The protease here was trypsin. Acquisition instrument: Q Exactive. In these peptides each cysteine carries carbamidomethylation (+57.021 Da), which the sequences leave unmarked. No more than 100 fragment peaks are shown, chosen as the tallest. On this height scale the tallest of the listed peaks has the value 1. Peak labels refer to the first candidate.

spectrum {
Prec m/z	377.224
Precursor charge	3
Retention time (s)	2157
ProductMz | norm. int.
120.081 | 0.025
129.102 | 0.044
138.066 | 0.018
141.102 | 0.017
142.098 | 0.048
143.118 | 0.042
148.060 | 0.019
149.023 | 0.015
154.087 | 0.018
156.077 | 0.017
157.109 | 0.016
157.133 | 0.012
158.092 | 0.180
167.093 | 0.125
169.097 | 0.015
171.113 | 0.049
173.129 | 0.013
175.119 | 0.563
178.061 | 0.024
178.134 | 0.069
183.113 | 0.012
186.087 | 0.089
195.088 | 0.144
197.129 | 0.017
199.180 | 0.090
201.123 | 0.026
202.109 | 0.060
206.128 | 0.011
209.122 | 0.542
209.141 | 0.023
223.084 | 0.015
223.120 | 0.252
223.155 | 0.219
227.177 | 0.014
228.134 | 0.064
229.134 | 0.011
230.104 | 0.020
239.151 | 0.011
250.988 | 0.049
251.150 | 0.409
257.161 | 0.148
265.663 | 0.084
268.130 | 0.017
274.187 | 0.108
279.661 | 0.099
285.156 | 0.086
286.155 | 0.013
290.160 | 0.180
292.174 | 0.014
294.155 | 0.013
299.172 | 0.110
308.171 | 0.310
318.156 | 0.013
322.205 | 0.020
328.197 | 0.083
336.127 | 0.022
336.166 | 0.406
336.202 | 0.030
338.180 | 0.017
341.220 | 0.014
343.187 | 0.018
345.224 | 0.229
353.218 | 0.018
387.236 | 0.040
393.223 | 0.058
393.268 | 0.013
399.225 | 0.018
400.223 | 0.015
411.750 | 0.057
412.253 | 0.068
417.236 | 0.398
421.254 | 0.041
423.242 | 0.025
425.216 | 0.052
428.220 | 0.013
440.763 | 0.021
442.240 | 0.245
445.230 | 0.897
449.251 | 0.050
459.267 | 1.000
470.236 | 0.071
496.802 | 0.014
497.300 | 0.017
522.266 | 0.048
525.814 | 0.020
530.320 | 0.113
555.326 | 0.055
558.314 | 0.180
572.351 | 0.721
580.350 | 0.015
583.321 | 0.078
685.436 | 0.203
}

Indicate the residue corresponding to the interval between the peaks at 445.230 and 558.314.
Between the peaks lies a gap of 113.084, matching leucine or isoleucine (L/I), for which the residue mass is 113.084.

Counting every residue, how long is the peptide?
It contains 10 residues.

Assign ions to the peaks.
y1 +R 175.12, y2 +V 274.19, y3 +A 345.22, y4 +N 459.27, y5 +L 572.35, y6 +L 685.44, y7 2+ +H 411.75, y9 2+ +LG 496.80, b2 +HL 251.15, b3 +G 308.17, b4 +H 445.23, b4 2+ 223.12, b5 +L 558.31, b5 2+ 279.66, b6 2+ +L 336.20, b7 2+ +N 393.22, y1-H2O 157.11, y1-NH3 158.09, y2-NH3 257.16, y3-NH3 328.20, y4-NH3 442.24, y5-NH3 555.33, b3-H2O 290.16, a2 223.16, a4 417.24, a5 530.32, int LG-CO 143.12, int GH-CO 167.09, int LG 171.11, int NA 186.09, int GH 195.09, int LL-CO 199.18, int LL 227.18, int LN 228.13, int NAV 285.16, int LNA 299.17, int LLN 341.22, int LLNA 412.25, int LGHL 421.25, int LN isotope 229.13, int NAV isotope 286.16, y9 2+ isotope 497.30

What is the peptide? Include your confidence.
HLGHLLNAVR
ID confidence: firm, 99%
Other contenders: none in contention

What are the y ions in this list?
y1, y2, y3, y4, y5, y6, y7 and y9.

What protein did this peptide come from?
Bifunctional (p)ppGpp synthase/hydrolase RelA (relA, P9WHG9), residues 714 to 723.